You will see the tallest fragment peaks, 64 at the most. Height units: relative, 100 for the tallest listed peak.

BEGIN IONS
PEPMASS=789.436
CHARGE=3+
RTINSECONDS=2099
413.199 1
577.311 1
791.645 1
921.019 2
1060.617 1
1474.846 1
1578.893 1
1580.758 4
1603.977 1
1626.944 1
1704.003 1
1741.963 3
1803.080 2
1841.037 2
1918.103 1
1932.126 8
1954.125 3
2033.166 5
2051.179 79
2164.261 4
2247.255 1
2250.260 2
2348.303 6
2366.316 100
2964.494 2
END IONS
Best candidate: DSLPLVDTHSKRTLLIKTVET [90%]
PTMs: none
Chemical formula: C104H180N28O34
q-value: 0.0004
Protein: Vimentin (VIM, P08670)
Organism: Homo sapiens
Neutral mass: 2365.286 Da
Explained peaks: {"y5": 577.311, "y14": 1626.944, "y15": 1741.963, "y16": 1841.037, "y16^2": 921.019, "y17": 1954.125, "y18": 2051.179, "y19": 2164.261, "b4": 413.199, "b17": 1918.103, "b20": 2247.255, "y18-H2O": 2033.166, "precursor": 2366.316}

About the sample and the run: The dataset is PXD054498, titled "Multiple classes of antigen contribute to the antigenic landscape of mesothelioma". The sample comes from Homo sapiens. Conditions of this sample: material: pleural effusion cells; clinical group: epithelioid malignant pleural mesothelioma; extract: HLA class I peptides (W6/32 immunoprecipitation). The peptides were measured without protease digestion. MS instrument: Bruker Daltonics timsTOF series.